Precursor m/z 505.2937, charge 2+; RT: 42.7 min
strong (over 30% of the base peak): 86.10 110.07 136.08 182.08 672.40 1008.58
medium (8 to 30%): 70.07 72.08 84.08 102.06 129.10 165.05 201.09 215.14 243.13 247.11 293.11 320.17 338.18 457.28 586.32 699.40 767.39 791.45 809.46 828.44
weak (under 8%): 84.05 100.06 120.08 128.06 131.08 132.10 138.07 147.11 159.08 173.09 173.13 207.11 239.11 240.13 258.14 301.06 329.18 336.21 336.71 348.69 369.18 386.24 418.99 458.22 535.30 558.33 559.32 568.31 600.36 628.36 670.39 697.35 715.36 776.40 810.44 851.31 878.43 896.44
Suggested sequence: SLHPVTRSL
Posterior probability: 99%
Mods: none
Monoisotopic mass: 1008.5716 Da
Precursor error: +1.2 ppm
Share of listed intensity explained: 38%
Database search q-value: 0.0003
Neutral mass: 1008.573 Da
Peaks accounted for: 132.10 (y1); 672.40 (y6); 336.71 (y6^2); 809.46 (y7); 338.18 (b3); 791.45 (b7); 558.33 (y5-NH3); 320.17 (b3-H2O); 173.13 (a2); 70.07 (imm P); 72.08 (imm V); 86.10 (imm L/I); 110.07 (imm H)

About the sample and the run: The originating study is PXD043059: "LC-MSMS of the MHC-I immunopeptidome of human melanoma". Sampled organism(s): Homo sapiens. Recorded for this sample: extract: MHC class I immunoprecipitated peptides. Digestion: none; peptides measured without protease treatment. Spectra were acquired on orbitrap.